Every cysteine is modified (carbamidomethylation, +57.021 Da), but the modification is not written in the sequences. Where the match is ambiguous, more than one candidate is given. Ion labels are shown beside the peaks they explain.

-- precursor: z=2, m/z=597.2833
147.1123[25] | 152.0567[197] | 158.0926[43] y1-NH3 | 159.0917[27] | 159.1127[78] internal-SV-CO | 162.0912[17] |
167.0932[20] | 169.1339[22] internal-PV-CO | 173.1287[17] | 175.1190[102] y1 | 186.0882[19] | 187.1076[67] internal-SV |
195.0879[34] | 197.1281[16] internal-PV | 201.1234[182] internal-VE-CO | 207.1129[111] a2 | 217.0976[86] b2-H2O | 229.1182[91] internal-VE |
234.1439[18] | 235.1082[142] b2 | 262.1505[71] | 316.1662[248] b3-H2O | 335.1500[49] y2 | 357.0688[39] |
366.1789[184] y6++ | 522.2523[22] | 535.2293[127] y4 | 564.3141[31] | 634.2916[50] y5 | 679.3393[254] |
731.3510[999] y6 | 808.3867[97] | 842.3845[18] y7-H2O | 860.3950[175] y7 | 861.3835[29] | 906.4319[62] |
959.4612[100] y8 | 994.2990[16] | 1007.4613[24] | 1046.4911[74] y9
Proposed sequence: FSVEPVAECR
Probability: 99%
PTMs: only the fixed ones
Formula: C51H80N14O17S
Monoisotopic mass: 1192.5547 Da
Explained intensity: 74%
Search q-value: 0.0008

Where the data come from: The biological source of the sample is Caenorhabditis elegans. Experimental condition: material: whole worm lysate, RNA bait pulldown; time: gravid adult; medium: NGM plates with E. coli HB101. Digested with trypsin. The instrument in this experiment was Q Exactive. These are deconvoluted peaks, so an ion of higher charge, the precursor included, can appear at its 1+ m/z.